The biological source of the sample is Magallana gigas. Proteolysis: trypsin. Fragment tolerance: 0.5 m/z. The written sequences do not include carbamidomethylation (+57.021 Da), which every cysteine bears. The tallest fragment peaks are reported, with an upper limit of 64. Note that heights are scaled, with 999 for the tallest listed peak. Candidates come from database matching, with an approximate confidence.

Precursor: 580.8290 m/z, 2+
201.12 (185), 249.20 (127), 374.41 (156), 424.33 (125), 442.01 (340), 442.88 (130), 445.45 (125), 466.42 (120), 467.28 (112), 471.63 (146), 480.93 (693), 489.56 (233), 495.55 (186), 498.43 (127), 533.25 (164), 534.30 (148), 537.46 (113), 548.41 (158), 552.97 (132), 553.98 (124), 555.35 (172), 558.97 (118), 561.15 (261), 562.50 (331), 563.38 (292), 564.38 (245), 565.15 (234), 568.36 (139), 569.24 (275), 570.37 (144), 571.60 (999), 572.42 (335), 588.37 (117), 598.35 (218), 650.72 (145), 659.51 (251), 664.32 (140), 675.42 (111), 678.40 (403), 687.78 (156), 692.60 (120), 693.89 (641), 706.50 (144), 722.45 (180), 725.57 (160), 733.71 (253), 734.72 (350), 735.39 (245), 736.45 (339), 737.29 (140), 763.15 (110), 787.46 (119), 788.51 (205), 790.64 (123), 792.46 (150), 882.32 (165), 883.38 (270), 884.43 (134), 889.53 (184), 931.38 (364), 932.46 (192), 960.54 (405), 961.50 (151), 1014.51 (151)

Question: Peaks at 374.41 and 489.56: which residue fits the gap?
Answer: They sit 115.15 apart, and that matches aspartate (D) (residue mass 115.03).

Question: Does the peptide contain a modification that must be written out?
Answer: None to report.

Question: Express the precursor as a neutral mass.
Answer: Computed: 1159.643 Da. Method: (m/z − 1.00728) × 2.

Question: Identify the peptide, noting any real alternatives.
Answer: {"SIATEAVDKVK": "99%"}

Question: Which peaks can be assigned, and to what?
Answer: 571.60: prec-H2O²⁺, 480.93: y9²⁺, 960.54: y9, 659.51: y6, 489.56: y4, 788.51: y7, 201.12: b2, 889.53: y8, 555.35: b6-H2O, 374.41: y3, 1014.51: b10, 961.50: y9 M+1, 445.45: y8²⁺, 787.46: b8, 588.37: y5, 537.46: y10²⁺

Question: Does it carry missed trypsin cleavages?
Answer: Missed cleavages: 1; C-terminal to K9.